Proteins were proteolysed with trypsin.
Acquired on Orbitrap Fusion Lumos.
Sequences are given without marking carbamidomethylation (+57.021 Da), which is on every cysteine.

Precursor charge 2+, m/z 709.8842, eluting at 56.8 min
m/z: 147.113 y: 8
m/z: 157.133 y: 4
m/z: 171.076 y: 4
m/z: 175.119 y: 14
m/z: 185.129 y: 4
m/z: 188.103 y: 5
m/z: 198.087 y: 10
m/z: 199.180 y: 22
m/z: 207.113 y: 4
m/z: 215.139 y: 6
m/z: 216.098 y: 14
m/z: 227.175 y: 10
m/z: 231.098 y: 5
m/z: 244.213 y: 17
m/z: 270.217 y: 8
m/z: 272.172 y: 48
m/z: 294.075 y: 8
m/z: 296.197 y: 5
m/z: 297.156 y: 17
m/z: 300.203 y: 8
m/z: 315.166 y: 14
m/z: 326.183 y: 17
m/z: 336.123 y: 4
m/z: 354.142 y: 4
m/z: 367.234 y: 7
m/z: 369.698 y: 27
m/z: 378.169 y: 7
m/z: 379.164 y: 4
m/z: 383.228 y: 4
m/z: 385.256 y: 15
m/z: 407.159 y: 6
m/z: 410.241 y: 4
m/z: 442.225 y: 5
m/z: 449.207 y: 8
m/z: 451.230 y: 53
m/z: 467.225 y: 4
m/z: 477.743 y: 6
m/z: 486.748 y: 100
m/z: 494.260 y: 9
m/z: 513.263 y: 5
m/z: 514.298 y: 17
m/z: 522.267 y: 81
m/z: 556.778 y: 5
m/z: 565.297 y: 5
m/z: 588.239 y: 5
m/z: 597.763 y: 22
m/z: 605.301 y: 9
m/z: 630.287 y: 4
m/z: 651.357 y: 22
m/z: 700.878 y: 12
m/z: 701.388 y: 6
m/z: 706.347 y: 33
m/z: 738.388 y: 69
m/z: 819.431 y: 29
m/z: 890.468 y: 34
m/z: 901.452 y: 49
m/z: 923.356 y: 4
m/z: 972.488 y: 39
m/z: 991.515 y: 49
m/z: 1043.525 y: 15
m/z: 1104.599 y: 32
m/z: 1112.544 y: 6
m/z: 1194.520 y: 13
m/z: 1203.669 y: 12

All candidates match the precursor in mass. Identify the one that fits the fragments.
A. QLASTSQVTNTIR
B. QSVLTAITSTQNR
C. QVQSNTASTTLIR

Best fit: B
For the b and y ions, the match counts are 1 for A, 10 for B and 1 for C.

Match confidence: confident, 99%
Annotation: 991.515 = y9+, 890.468 = y8+, 706.347 = y6+, 1104.599 = y10+, 819.431 = y7+, 297.156 = b3-H2O+, 315.166 = b3+, 175.119 = y1+, 216.098 = b2+, 700.878 = precursor-H2O++, 1203.669 = y11+, 198.087 = b2-H2O+, 605.301 = y5+, 188.103 = a2+, 410.241 = b4-H2O+